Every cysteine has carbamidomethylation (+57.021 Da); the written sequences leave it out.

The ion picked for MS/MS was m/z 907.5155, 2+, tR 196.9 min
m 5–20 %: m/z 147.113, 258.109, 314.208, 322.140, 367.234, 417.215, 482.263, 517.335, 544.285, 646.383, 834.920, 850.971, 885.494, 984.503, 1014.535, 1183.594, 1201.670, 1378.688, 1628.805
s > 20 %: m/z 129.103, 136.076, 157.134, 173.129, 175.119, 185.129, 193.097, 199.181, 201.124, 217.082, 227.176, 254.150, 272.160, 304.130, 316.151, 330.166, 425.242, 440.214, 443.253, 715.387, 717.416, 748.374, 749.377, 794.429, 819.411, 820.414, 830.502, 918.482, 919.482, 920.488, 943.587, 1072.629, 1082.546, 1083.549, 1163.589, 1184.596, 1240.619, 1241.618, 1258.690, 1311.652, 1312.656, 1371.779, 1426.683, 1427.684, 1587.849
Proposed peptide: ILSELGEELLAEELKK
Reliability: almost certain, 99%
Alternatives: n/a
Error: +4.4 ppm
Explained intensity: 32%
Bonds covered: 13 of 15
Measured neutral mass: 1813.016 Da
Labelled peaks: y1-H2O 129.103 | y1 147.113 | a2 199.181 | b2 227.176 | b3 314.208 | int LSE 330.166 | b4-H2O 425.242 | b4 443.253 | y4 517.335 | y5 646.383 | y6 717.416 | y14^2 794.429 | y7 830.502 | y15^2 850.971 | y8 943.587 | y9 1072.629 | y10 1201.670 | y11 1258.690 | y12 1371.779 | y14 1587.849

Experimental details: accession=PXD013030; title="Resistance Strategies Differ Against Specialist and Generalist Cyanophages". Recorded for this sample: organism: Synechococcus; treatment: cyanophage infection. Peptides were generated by digestion with trypsin. Mass spectrometer: Q Exactive. Fragmentation method: HCD.